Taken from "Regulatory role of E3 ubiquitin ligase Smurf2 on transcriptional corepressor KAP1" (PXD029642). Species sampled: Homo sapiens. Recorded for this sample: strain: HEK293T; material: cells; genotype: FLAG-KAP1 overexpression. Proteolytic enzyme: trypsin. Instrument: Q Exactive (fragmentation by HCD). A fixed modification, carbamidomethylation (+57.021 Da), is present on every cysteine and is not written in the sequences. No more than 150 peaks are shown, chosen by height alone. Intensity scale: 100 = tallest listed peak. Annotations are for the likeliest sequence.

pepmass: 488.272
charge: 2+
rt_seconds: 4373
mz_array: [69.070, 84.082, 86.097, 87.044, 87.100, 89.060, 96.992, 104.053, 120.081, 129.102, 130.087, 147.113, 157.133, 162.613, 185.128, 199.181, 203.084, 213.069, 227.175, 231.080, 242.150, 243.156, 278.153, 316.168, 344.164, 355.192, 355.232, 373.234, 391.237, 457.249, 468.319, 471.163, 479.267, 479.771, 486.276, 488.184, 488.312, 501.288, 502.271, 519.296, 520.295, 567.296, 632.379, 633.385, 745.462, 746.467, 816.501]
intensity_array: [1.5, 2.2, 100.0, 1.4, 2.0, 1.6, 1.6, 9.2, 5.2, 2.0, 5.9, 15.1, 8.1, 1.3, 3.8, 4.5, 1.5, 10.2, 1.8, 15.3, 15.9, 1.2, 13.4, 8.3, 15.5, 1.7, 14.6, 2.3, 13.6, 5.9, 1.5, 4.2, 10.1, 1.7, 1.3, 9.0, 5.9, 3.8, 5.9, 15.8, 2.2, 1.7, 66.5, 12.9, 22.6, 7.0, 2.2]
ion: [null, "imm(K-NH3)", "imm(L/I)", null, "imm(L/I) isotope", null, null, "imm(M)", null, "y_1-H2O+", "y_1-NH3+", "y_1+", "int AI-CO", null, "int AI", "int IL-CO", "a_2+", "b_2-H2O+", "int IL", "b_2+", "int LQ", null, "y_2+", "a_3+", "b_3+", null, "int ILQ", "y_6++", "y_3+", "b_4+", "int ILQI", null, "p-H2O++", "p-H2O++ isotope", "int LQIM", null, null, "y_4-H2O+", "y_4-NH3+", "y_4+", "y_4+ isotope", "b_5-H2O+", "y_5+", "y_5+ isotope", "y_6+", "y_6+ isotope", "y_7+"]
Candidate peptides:
#1 [Formyl]-MAILQIMK (0.85)
#2 anything else (0.15)
PTMs: formylation on the N-terminus | Theoretical neutral mass: 974.5293 Da | Bond coverage: 7 of 7 | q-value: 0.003 | Protein match: Transcription intermediary factor 1-beta (TRIM28, Q13263) | Protein positions: 297-304 | Taxon: Homo sapiens | Observed mass: 974.529 Da | Residues the ladder does not order: none